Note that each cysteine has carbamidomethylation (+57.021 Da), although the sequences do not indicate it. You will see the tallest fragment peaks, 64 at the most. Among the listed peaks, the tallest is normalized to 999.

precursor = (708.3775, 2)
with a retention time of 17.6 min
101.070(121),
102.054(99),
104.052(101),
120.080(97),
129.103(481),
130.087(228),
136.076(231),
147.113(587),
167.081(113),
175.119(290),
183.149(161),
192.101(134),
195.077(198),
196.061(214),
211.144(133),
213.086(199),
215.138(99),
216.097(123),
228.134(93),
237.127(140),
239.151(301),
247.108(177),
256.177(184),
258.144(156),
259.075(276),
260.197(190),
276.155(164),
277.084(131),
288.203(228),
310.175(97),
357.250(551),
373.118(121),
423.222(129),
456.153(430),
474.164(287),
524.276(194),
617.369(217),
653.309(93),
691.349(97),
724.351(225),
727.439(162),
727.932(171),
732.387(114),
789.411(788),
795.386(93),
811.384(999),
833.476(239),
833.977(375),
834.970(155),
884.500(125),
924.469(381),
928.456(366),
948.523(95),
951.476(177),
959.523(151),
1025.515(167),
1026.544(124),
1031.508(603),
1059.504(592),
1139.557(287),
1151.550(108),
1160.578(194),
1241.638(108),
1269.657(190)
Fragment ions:
y1 +K 147.113
y2 +L 260.197
y3 +P 357.250
y11 1160.578
b2 +VR 256.177
b9 928.456
b10 +M 1059.504
y1-H2O 129.103
y1-NH3 130.087
b2-NH3 239.151
a10 1031.508
immonium Q 101.070
immonium E 102.054
immonium M 104.052
immonium F 120.080
Proposed peptide: VRPGFEGGQMPLK
How sure: probable
Modified residues: none | Elemental formula: C63H102N18O17S | Theoretical neutral mass: 1414.7391 Da | Cleavages seen: 5 of 12 | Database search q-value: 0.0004 | Organism: Vibrio cholerae
Likely co-fragmented peptide: EM[Oxidation]NTISAETFEK, charge 2, m/z 708.32; its peaks: y2 276.155, b2 277.084, y3 423.222, y4 524.276, y6 724.351, y7 811.384, y8 924.469, y9 1025.515, y10 1139.557

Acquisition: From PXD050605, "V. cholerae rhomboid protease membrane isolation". The sample under study is from Vibrio cholerae O1 biovar El Tor str. N16961. Experimental condition: strain: N16961; material: membrane fraction; fraction: gel band 10. The digesting enzyme was trypsin. The spectra were recorded on Orbitrap Fusion Lumos.